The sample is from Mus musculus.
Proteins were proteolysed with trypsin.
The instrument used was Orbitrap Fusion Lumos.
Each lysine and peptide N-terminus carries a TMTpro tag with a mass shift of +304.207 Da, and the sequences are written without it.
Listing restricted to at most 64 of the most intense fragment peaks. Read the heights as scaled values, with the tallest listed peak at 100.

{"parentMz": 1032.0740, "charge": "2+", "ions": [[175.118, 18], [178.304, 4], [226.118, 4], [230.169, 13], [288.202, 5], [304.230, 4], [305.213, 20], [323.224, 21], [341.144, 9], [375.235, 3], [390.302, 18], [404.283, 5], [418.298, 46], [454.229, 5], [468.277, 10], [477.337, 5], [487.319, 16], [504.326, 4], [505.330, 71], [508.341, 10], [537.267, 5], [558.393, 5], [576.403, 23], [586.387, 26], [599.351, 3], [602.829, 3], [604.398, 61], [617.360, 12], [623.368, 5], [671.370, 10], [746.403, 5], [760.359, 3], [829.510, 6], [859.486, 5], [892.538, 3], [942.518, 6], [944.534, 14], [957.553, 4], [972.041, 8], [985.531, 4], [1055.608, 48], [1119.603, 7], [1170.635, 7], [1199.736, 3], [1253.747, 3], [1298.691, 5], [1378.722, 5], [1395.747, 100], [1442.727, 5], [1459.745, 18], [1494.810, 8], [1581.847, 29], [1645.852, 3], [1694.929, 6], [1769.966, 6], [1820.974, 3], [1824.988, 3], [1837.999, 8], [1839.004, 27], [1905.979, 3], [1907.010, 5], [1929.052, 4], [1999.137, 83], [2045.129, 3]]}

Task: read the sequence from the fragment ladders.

Since the precursor at m/z 1032.0740 has charge 2+, its neutral mass is 2062.133 Da.

y ions, from the C-terminus, starting at water plus a proton (19.018):
y1 175.118: +156.100 = R
y2 288.202: +113.084 = L/I
y3 375.235: +87.033 = S
y5 617.360: +242.125 = a gap that could be E + L/I
y6 746.403: +129.043 = E
y7 859.486: +113.083 = L/I
y9 1119.603: +260.117 = a gap that could be L/I + M(+15.99), or P + Y
y 1459.745: +340.142 = unidentified residues
y 1645.852: +186.107 = a gap that could be S + V
Delta (MH+ - last y): 417.29 = L/I with the terminal +304.21

Stepping through the b ions from the N-terminus, beginning from a proton (1.007):
b1 418.298: +417.291 = L/I with the terminal +304.21
b2 505.330: +87.032 = S
b3 604.398: +99.068 = V
b5 829.510: +225.112 = a gap that could be P + Q
b6 944.534: +115.024 = D

That gives LSV(225.112 Da)D(260.117 Da)LE(242.125 Da)SLR; these steps do not settle the rest. L stands for leucine or isoleucine, which have the same mass.

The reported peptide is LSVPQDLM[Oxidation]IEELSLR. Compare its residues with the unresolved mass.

225.112: PQ, 225.111 by calculation
260.117: LM[Oxidation], 260.119 by calculation
242.125: EL, 242.127 by calculation
Peptide mass: 2062.130 Da (calculated).

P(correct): 99%
Ion assignments:
175.118,y1
226.118,internal PQ
288.202,y2
305.213,cleaved tag
341.144,internal PQD
375.235,y3
390.302,a1
418.298,b1
454.229,internal PQDL
477.337,a2
487.319,b2-H2O
505.330,b2
576.403,a3
586.387,b3-H2O
599.351,y5-H2O
604.398,b3
617.360,y5
746.403,y6
829.510,b5
859.486,y7
942.518,y8-CH4SO
944.534,b6
1055.608,y9-CH4SO
1119.603,y9
1170.635,y10-CH4SO
1253.747,b9-CH4SO
1298.691,y11-CH4SO
1395.747,y12-CH4SO
1442.727,y12-NH3
1459.745,y12
1494.810,y13-CH4SO
1581.847,y14-CH4SO
1645.852,y14